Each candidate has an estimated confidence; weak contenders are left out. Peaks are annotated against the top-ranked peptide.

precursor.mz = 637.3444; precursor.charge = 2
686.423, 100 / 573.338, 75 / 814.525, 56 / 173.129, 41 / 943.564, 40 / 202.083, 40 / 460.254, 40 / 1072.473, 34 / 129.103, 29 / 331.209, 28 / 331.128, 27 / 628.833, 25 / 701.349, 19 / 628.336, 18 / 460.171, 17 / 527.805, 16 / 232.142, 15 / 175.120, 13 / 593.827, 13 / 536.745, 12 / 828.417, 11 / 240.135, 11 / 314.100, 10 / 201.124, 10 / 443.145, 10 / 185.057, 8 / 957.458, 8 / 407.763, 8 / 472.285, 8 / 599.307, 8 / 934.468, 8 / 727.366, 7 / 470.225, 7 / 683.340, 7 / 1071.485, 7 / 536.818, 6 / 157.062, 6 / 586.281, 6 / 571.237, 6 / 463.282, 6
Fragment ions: 686.423 y6; 573.338 y5; 814.525 y7; 943.564 y8; 202.083 b2; 460.254 y4; 331.209 y3; 331.128 b3; 628.833 parent-NH3²⁺; 701.349 b6; 628.336 parent-H2O²⁺; 460.171 b4; 527.805 y9-H2O²⁺; 232.142 y2; 175.120 y1; 593.827 y10²⁺; 314.100 b3-NH3; 443.145 b4-NH3; 185.057 b2-NH3; 407.763 y7²⁺; 472.285 y8²⁺; 683.340 b6-H2O; 571.237 b5-NH3; 463.282 y8-H2O²⁺
Peptide: SNEEKLLEVGR (secure, 99%)
Mods: none
Monoisotopic mass: 1272.6674 Da
Precursor error: +5.4 ppm
Cleavages seen: 10 of 10
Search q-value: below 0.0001
Taxon: Nitratidesulfovibrio vulgaris
Neutral mass: 1272.674 Da

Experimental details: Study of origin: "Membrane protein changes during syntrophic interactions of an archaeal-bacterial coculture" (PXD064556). The study covers Nitratidesulfovibrio vulgaris str. Hildenborough and Methanococcus maripaludis S2. Recorded for this sample: material: whole cells; medium: CCMA medium, anaerobic, 37 °C; time: stationary phase. Digestion of the proteins employed trypsin. Note that the data were acquired on Orbitrap Exploris 480 with HCD fragmentation.